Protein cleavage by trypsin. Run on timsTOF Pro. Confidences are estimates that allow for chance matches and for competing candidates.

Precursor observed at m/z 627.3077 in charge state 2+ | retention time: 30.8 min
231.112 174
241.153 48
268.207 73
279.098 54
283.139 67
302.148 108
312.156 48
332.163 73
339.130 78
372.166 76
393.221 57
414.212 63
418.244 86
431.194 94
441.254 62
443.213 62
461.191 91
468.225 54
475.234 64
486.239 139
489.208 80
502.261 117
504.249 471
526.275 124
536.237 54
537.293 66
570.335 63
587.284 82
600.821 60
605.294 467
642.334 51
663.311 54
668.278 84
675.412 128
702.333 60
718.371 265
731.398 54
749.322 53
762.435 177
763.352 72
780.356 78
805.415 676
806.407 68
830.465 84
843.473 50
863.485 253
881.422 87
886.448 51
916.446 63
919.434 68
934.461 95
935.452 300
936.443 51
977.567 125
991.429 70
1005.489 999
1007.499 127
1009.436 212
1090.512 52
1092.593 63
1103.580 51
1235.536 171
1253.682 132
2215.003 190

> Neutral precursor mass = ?
With 1.00728 as the proton mass, (m/z − 1.00728) × 2 = 1252.601 Da.

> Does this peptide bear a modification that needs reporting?
No.

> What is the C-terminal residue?
Lysine (K).

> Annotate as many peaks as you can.
231.112 b2-H2O, 302.148 b3-H2O, 431.194 b4-H2O, 486.239 y4-H2O, 504.249 y4, 536.237 b5, 587.284 y5-H2O, 605.294 y5, 718.371 y6, 805.415 y7, 916.446 y8-H2O, 934.461 y8, 1005.489 y9

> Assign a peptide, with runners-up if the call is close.
FTAESITPEMK 0.99

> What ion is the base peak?
m/z 1005.489 is y9: the last 9 residues (AESITPEMK), charge 1+.

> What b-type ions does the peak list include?
b5.